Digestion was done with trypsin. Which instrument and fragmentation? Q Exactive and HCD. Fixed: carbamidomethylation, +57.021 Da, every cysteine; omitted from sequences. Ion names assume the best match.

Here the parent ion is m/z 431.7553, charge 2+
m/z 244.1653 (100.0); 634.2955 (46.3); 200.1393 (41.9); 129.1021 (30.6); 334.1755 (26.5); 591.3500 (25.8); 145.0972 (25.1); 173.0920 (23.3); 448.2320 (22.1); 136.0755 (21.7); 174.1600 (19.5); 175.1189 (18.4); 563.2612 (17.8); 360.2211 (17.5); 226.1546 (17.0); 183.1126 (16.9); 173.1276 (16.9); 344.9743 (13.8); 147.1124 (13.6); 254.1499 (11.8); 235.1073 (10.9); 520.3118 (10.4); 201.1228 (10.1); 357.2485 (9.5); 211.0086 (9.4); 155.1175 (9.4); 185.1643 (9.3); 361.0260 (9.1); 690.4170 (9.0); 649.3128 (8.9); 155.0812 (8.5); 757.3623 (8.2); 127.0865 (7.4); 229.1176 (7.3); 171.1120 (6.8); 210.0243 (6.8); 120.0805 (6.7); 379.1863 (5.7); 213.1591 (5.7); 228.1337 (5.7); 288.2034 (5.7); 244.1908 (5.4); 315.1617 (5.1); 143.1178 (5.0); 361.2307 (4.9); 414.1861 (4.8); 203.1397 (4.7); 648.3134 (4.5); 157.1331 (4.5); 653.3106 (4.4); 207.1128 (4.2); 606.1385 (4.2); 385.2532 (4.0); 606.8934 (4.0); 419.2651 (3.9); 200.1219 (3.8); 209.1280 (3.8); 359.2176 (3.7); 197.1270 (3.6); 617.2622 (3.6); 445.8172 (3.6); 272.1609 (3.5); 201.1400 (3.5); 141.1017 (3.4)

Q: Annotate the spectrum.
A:
- y1, 147.11
- y2, 244.17
- y3, 357.25
- y4, 520.31
- y5, 591.35
- y6, 690.42
- b2, 173.09
- b3, 272.16
- y1-18, 129.10
- y2-18, 226.15
- b2-18, 155.08
- b3-18, 254.15
- a2, 145.10
- int VAY, 334.18
- Imm-Y, 136.08

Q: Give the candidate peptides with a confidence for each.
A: ATVAYIPK (very strong)